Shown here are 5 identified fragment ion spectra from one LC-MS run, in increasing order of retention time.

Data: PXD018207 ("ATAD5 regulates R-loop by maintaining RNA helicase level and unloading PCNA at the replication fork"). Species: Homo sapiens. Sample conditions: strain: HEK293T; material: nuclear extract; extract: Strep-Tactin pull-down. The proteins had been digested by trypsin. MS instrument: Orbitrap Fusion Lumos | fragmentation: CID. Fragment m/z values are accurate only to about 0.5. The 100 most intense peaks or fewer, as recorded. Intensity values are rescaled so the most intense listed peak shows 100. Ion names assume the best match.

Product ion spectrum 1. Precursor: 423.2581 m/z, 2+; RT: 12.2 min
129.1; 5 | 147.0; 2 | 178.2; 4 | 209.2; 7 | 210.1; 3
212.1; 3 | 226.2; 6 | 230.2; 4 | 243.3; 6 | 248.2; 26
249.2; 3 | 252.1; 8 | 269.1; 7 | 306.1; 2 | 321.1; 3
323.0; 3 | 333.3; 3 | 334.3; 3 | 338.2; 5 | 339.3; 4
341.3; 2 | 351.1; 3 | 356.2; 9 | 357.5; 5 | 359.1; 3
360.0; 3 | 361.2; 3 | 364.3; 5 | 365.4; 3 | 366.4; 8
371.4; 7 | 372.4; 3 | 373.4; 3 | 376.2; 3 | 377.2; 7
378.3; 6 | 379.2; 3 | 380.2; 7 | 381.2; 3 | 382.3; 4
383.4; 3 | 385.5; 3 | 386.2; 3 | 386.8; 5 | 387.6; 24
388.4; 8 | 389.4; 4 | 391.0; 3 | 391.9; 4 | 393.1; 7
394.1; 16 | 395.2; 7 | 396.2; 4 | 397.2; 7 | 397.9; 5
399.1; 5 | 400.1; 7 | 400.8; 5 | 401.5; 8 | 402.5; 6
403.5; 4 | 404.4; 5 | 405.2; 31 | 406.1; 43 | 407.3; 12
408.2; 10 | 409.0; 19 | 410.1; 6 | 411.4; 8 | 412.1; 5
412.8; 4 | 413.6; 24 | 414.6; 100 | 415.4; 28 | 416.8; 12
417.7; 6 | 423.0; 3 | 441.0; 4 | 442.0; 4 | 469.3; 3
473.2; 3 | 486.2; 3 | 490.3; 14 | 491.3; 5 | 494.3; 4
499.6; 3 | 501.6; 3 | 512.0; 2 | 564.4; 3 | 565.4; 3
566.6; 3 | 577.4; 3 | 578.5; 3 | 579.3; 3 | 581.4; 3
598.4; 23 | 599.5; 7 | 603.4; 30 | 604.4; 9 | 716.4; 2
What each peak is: [(230.2, "y2-H2O"), (243.3, "b2"), (248.2, "y2"), (338.2, "b3-H2O"), (356.2, "b3"), (366.4, "y6^2"), (377.2, "y3"), (414.6, "parent-H2O^2"), (469.3, "b4"), (490.3, "y4"), (491.3, "y4+i"), (598.4, "b5"), (599.5, "b5+i"), (603.4, "y5"), (604.4, "y5+i")]
Candidates, best first:
#1 NKLLETK (95%)

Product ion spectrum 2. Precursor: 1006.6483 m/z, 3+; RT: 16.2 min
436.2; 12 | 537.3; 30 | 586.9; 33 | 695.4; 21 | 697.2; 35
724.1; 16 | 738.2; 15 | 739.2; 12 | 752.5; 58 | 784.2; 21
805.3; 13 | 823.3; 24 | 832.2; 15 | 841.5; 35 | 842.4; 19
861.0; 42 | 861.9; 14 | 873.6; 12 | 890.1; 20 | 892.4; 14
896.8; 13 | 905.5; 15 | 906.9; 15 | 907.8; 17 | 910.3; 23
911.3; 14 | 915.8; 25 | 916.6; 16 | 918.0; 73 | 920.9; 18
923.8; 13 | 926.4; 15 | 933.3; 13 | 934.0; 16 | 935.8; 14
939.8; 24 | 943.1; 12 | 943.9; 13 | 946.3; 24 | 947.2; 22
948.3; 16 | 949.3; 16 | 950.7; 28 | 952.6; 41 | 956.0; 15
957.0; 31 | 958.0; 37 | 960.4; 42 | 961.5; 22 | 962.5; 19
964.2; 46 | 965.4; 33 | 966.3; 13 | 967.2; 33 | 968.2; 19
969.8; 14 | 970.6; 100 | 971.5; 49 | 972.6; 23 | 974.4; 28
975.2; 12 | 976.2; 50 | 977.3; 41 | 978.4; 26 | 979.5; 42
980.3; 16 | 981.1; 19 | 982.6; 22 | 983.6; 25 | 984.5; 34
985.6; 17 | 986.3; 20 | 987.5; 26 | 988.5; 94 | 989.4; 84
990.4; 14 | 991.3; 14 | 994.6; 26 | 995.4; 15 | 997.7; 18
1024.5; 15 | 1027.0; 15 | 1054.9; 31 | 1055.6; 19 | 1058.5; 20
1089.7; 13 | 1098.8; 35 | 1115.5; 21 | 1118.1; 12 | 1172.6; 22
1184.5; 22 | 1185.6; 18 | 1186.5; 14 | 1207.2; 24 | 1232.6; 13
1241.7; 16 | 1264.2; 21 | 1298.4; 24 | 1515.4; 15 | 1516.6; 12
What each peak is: [(436.2, "y3"), (537.3, "y4"), (586.9, "y11^2"), (695.4, "y13^2"), (697.2, "y5"), (752.5, "y15^2"), (784.2, "y6"), (805.3, "b9-H2O"), (832.2, "y16^2"), (841.5, "y7"), (842.4, "y7+i"), (861.0, "y17^2"), (910.3, "b10"), (911.3, "b10+i"), (918.0, "y19^2"), (923.8, "b21^2"), (952.6, "b22^2"), (967.2, "b11"), (968.2, "b11+i"), (1024.5, "b12"), (1054.9, "y22^2"), (1058.5, "y9"), (1098.8, "y23^2"), (1115.5, "y10"), (1118.1, "b26^2"), (1172.6, "y11"), (1184.5, "b13"), (1185.6, "b13+i"), (1207.2, "y25^2"), (1264.2, "y27^2"), (1298.4, "b15"), (1515.4, "b17"), (1516.6, "b17+i")]
Candidates, best first:
#1 C[Carbamidomethyl]GGGC[Carbamidomethyl]GGGC[Carbamidomethyl]SGGC[Carbamidomethyl]GGGC[Carbamidomethyl]GGGC[Carbamidomethyl]GGGC[Carbamidomethyl]GSC[Carbamidomethyl]TTC[Carbamidomethyl]R (99%)

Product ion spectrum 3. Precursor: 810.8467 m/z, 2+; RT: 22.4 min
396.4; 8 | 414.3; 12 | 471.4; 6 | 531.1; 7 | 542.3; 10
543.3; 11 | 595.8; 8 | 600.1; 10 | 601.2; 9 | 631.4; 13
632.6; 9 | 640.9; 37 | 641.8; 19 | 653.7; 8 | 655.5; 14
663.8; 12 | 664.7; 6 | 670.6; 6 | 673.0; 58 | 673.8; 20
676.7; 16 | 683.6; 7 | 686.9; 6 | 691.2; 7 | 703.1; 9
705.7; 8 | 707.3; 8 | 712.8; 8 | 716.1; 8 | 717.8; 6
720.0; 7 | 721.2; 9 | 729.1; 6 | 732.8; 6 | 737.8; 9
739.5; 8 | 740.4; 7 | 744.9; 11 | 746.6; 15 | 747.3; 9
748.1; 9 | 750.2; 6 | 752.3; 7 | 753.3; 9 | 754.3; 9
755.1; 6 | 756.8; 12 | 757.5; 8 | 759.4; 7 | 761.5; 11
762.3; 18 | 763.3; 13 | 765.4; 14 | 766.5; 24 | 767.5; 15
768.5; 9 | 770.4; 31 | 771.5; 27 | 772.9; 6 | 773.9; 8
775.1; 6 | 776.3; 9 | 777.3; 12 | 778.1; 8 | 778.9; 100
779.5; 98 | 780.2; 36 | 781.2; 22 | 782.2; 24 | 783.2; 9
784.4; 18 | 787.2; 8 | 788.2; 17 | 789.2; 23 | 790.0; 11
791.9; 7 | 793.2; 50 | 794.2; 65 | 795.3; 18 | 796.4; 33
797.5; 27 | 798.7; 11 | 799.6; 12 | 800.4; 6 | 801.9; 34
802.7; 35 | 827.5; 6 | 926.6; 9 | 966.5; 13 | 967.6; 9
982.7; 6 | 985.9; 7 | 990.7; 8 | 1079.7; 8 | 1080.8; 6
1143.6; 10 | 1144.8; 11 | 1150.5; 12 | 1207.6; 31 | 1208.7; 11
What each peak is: [(396.4, "b3-H2O"), (414.3, "b3"), (471.4, "b4"), (542.3, "y4"), (631.4, "b5"), (655.5, "y5"), (673.0, "y11^2"), (753.3, "y6-NH3"), (770.4, "y6"), (794.2, "b6"), (795.3, "b6+i"), (801.9, "parent-H2O^2"), (802.7, "parent-NH3^2"), (827.5, "y7"), (966.5, "b8"), (967.6, "b8+i"), (990.7, "y8"), (1079.7, "b9"), (1080.8, "b9+i"), (1150.5, "y9"), (1207.6, "y10"), (1208.7, "y10+i")]
Candidates, best first:
#1 LYHGC[Carbamidomethyl]YGDIM[Oxidation]TM[Oxidation]K (99%)

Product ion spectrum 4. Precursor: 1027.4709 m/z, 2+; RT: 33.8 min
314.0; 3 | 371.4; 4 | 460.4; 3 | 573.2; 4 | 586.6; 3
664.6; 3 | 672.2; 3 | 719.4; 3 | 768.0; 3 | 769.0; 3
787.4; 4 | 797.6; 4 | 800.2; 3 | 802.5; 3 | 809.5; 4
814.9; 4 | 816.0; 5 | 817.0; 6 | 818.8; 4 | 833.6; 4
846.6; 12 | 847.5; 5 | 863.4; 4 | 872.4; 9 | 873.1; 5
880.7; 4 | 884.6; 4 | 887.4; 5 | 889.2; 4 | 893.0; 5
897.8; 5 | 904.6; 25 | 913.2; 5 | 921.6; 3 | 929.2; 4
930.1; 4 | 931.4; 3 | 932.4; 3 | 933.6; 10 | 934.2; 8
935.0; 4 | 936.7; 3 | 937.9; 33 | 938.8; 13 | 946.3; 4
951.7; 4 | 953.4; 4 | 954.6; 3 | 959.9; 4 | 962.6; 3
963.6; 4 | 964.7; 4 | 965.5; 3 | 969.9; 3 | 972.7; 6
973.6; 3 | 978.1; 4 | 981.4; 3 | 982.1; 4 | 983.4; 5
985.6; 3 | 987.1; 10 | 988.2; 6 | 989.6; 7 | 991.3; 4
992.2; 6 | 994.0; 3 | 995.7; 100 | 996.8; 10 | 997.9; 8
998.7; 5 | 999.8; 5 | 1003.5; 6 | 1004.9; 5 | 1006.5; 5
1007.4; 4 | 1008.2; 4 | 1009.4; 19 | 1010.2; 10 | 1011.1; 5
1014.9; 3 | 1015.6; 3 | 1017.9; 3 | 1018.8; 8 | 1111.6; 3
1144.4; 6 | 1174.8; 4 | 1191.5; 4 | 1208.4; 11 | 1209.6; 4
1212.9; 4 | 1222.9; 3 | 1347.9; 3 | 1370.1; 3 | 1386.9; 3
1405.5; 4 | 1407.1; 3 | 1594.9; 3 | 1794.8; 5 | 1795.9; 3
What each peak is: [(371.4, "y3-H2O"), (460.4, "y4"), (719.4, "b6"), (846.6, "y7"), (904.6, "y15^2"), (946.3, "b8"), (1018.8, "parent-H2O^2"), (1191.5, "b10-NH3"), (1208.4, "b10"), (1209.6, "b10+i"), (1594.9, "b13"), (1794.8, "b15"), (1795.9, "b15+i")]
Candidates, best first:
#1 MDNSRDLNM[Oxidation]DC[Carbamidomethyl]IIAEIK (99%)

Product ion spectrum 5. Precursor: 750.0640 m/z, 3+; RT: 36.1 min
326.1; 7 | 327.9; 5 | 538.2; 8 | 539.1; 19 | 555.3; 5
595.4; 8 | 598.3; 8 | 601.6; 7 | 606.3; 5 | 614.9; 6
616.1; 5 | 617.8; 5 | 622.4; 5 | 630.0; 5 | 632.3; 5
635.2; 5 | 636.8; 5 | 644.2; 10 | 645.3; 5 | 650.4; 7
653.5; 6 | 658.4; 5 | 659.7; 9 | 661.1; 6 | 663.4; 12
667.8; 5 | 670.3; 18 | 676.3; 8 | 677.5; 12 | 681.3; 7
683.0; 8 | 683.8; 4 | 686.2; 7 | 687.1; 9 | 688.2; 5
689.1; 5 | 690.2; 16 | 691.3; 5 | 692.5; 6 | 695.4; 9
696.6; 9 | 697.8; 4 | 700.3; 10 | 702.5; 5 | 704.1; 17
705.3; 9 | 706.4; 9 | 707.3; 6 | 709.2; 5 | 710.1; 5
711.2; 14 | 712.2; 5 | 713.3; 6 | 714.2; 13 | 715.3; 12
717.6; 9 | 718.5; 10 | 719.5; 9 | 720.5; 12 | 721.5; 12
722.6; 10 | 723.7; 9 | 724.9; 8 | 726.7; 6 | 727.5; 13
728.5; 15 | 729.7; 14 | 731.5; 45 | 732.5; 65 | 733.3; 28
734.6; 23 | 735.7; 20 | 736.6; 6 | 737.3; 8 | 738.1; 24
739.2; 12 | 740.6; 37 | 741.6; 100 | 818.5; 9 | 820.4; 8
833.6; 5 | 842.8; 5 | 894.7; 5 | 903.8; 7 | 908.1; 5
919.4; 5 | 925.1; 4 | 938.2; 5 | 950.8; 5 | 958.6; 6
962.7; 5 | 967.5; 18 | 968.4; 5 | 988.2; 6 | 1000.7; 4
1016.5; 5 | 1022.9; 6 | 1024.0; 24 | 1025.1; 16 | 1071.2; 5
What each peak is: [(738.1, "b13^2")]
Candidates, best first:
#1 VTQILVELRSSTFPESANEK (90%)